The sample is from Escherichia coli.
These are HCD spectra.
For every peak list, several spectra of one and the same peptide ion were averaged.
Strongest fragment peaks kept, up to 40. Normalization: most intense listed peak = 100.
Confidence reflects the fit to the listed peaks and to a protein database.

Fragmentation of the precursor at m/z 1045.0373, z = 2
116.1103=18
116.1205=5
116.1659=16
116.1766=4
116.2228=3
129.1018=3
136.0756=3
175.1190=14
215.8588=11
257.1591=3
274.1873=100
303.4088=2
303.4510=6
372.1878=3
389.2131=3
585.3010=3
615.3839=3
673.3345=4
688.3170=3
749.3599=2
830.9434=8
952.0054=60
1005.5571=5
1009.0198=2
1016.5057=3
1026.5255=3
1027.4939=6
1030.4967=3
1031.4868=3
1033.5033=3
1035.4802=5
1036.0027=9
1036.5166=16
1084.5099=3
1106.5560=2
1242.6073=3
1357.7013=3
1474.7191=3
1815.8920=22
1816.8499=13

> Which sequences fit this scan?
1) ADLERQNQEYQVLLDVR (confidence 99%)

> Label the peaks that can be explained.
136.08: immonium Y, 175.12: y1, 257.16: y2-NH3, 274.19: y2, 372.19: y3-NH3, 389.21: y3, 585.30: b5, 615.38: y5, 688.32: b11++, 830.94: y13++, 952.01: y15++, 1036.52: precursor-NH3++, 1084.51: b9, 1815.89: b15

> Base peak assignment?
Peak at m/z 274.1873, assigned y2: the last 2 residues (VR), charge 1+.

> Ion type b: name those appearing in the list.
b5, b9, b11 and b15.

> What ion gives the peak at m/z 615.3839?
m/z 615.3839 is assigned as y5, that is, the last 5 residues (LLDVR), charge 1+.